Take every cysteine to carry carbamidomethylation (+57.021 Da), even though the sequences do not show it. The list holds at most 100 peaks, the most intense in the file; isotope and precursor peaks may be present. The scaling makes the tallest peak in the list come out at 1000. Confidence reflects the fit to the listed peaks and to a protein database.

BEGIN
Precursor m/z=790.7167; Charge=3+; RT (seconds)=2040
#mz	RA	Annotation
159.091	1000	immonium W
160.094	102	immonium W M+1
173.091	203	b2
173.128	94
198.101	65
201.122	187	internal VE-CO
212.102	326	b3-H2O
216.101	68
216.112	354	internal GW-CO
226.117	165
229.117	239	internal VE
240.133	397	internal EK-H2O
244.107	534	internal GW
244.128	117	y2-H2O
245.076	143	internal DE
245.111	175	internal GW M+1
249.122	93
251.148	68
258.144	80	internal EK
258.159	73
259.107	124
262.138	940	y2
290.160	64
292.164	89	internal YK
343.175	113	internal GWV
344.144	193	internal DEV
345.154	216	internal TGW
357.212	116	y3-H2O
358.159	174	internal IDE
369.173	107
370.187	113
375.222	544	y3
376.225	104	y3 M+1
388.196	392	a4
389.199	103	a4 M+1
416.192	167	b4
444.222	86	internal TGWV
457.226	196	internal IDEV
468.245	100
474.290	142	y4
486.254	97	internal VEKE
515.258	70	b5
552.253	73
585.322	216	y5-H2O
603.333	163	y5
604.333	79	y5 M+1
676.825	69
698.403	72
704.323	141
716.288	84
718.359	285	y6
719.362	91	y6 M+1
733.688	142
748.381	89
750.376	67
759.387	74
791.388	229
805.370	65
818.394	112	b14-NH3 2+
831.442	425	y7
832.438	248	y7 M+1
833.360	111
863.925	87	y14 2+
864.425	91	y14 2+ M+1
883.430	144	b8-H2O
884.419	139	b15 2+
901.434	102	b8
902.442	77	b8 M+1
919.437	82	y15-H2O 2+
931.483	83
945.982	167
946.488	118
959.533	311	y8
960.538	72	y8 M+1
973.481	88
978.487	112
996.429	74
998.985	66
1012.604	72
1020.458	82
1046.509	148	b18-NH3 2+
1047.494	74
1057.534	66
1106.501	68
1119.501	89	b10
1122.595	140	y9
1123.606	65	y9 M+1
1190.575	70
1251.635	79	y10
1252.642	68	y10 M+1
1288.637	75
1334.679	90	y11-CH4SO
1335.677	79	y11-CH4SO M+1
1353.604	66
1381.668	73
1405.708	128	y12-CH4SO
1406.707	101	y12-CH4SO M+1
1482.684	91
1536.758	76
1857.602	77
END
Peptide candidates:
1) ATGWVEKEAM(+15.99)EYKIDEVLDK (high)
Chemical formula: C105H164N24O36S; Theoretical neutral mass: 2369.1461 Da; Precursor error: -7.5 ppm; Cleavages seen: 14 of 19; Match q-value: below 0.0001; Organism: Flavobacterium johnsoniae; Neutral mass: 2369.128 Da

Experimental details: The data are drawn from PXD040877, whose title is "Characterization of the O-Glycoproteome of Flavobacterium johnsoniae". Sample origin: Flavobacterium johnsoniae UW101. Sample details: strain: UW101; material: soluble fraction; extract: SDS-PAGE gel bands, trypsin digest. Protease used: trypsin. Measurements were performed with Orbitrap Fusion Lumos as the instrument.